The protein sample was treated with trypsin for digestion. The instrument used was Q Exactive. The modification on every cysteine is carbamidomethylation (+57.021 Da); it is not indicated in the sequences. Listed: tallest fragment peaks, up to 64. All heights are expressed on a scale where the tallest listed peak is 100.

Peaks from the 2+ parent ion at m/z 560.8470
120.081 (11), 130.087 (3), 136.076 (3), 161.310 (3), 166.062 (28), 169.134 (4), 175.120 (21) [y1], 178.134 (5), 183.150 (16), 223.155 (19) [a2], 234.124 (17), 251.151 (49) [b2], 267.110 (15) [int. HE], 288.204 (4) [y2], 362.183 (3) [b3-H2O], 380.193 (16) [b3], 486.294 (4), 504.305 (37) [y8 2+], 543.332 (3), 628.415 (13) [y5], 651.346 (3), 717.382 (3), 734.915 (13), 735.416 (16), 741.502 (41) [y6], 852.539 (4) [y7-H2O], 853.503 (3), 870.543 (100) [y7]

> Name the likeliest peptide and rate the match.
1. LHELNLLLR	0.99

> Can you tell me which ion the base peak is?
You are looking at y7 at m/z 870.543, which corresponds to the last 7 residues (ELNLLLR), charge 1+.